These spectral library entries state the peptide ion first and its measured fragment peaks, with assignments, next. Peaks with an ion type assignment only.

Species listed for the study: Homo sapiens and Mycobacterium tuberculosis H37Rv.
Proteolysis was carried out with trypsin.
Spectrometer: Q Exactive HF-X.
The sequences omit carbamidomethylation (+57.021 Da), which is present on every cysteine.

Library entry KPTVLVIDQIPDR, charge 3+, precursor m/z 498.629
101.0710	23	immonium Q
175.1190	58	y1
194.1030	16	y3++
226.1550	18	b2
290.1460	16	y2
387.1980	100	y3
500.2800	17	y4
539.3540	21	b5
628.3390	14	y5
638.4200	35	b6
743.3640	29	y6
Assignment confidence: confident

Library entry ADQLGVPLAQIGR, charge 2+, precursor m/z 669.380
101.0710	19	immonium Q
159.0760	3	a2
171.1130	3	int LG
175.1190	5	y1
187.0710	6	b2
197.1290	2	int VP
214.1550	2	int QL-CO
232.1400	3	y2
242.1500	4	int QL
244.0930	8	int DQ
298.1030	3	b3-NH3
315.1300	18	b3
377.7320	4	y7++
410.2380	3	int PLAQ
414.2000	4	int DQLG
428.2130	4	b4
467.2210	3	b5-H2O
485.2360	5	b5
544.3200	3	y5
584.3040	3	b6
754.4570	100	y7
853.5250	7	y8
910.5470	38	y9
1023.6300	11	y10
Assignment confidence: confident

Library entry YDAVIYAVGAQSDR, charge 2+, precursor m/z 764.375
101.0710	12	immonium Q
136.0750	41	immonium Y
158.0930	10	y1-NH3
175.1190	32	y1
279.0970	45	b2
286.1390	20	int DAV
350.1330	68	b3
421.2070	31	a4
449.2030	21	b4
633.2960	55	y6
732.3630	31	y7
803.3970	42	y8
966.4600	100	y9
1079.5430	78	y10
1178.6140	20	y11
Assignment confidence: confident

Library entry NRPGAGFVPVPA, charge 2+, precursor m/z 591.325
120.0810	9	immonium F
169.1340	8	int VP-CO
187.1080	100	y2
197.1290	5	int VP
271.1520	2	b2
350.6800	1	b7++
383.2290	2	y4
400.2140	3	b8++
448.7410	3	b9++
529.2760	2	int PGAGFV
553.2800	2	b6
672.3580	2	a7
700.3550	8	b7
771.4250	14	a8
799.4210	21	b8
896.4760	2	b9
967.5460	50	a10
995.5410	37	b10
Assignment confidence: confident